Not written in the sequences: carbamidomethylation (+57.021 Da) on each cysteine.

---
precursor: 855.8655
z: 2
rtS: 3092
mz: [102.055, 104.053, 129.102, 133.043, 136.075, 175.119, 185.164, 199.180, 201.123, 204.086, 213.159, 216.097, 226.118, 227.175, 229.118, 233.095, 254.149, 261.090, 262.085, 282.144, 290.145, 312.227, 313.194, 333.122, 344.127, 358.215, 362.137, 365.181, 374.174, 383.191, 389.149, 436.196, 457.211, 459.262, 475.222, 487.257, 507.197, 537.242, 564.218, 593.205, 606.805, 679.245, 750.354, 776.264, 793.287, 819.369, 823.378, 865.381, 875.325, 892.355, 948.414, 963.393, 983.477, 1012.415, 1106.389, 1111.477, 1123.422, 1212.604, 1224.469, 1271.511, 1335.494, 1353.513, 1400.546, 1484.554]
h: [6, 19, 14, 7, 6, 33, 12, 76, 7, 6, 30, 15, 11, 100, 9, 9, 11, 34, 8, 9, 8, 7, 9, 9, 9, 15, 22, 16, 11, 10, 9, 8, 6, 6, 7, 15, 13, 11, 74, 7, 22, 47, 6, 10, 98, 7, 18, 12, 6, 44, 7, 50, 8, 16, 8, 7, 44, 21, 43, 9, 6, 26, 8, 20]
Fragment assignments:
ion	m/z
y1	175.12
y2	290.15
y4	507.20
y5	564.22
y6	679.25
y7	793.29
y8	892.36
y9	963.39
y10	1123.42
y11	1224.47
y12	1353.51
y13	1484.55
b2	227.18
b3	358.22
b4	487.26
b7	819.37
y7-NH3	776.26
y8-NH3	875.33
y10-NH3	1106.39
y12-H2O	1335.49
a2	199.18
a4	459.26
internal ME-CO	233.10
internal ME	261.09
internal TC	262.09
internal TCA	333.12
internal MET-H2O	344.13
internal MET	362.14
internal LME	374.17
internal LMET	475.22
immonium E	102.06
immonium M	104.05
immonium C(cam)	133.04
Assignment: LLMETCAVNN[Deamidated]GGCDR
P(correct): 99%
Modified residues: deamidation on N10; Chemical formula: C66H111N21O26S3; Calculated mass: 1709.7171 Da; Explained intensity: 72%; Backbone bonds with an ion: 12 of 14; Protein match: Signal peptide, CUB and EGF-like domain-containing protein 2 (SCUBE2, Q9NQ36); Taxon: Homo sapiens; Precursor neutral mass: 1709.716 Da; Residues whose order the peaks leave open: G12-C13

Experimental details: Species: Homo sapiens. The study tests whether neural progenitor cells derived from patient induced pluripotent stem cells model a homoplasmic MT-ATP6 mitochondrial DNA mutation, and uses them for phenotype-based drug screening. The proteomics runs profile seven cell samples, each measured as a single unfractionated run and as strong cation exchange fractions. The sample: method: strong cation exchange fractionation; extract: strong cation exchange peptide fraction; fraction: SCX fraction 3. The protease here was trypsin. Precursor fragmentation: HCD.